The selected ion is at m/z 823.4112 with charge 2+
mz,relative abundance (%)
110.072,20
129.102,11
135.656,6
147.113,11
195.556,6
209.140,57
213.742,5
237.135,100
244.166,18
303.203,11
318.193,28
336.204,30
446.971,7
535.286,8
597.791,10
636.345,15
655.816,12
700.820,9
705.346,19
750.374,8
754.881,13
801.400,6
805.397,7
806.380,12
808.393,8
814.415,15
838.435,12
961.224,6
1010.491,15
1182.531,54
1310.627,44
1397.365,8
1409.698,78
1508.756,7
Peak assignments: 110.072 (imm. H); 129.102 (y1-H2O); 147.113 (y1); 209.140 (a2); 237.135 (b2); 303.203 (y3); 318.193 (b3-H2O); 336.204 (b3); 535.286 (y5); 597.791 (b12-H2O++); 636.345 (b6); 655.816 (y13++); 700.820 (b14++); 705.346 (y14++); 754.881 (y15++); 808.393 (b8); 814.415 (parent-H2O++); 838.435 (y8); 1010.491 (b10); 1182.531 (y12); 1310.627 (y13); 1409.698 (y14); 1508.756 (y15)
Assignment: HVVKGDGDTTTTMGVK - 90%
Modified residues: none | Chemical formula: C68H116N20O25S | Calculated monoisotopic mass: 1644.8141 Da | Error: -3.8 ppm | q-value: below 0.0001 | Residues whose order the peaks leave open: G5-D6, G7-D8, T12-M13

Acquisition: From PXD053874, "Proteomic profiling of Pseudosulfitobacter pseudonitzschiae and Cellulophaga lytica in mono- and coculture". Species listed for the study: Cellulophaga lytica and Pseudosulfitobacter pseudonitzschiae. The sample: material: cells from agar colonies; medium: RMAR agar (1.2% agar). Protease for the digest: trypsin. The measurements used Orbitrap Exploris 480 as the mass spectrometer and HCD for fragmentation.